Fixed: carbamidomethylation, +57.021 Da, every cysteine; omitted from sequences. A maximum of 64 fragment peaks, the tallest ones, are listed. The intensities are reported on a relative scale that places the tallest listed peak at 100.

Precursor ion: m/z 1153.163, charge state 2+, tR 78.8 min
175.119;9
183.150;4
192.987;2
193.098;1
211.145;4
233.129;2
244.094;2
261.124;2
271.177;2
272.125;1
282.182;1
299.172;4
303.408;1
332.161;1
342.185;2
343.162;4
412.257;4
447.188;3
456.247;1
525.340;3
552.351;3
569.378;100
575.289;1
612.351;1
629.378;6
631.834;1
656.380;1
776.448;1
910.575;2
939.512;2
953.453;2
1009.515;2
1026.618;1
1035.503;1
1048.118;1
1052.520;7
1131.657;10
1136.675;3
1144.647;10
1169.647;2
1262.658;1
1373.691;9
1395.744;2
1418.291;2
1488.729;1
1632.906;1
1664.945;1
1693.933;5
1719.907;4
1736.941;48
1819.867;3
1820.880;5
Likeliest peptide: (carb)-VGVILMAATNRPEILDPALLR
Conf.: very weak
Assignments: 175.12 [y_1]; 569.38 [y_5]; 910.58 [y_8]; 1136.68 [y_10]; 299.17 [b_3]; 412.26 [b_4]; 525.34 [b_5]; 656.38 [b_6]; 1169.65 [b_11]; 1395.74 [b_13]; 1736.94 [b_16]; 552.35 [y_5-NH3]; 1632.91 [y_15-NH3]; 1719.91 [b_16-NH3]; 271.18 [a_3]; 1144.65 [parent-NH3(2+)]; 282.18 [internal-PAL]

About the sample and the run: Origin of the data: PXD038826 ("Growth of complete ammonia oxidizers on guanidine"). Sample source (organism): Candidatus Nitrospira inopinata. The protease used was trypsin. Fragmentation: HCD; instrument: Q Exactive HF.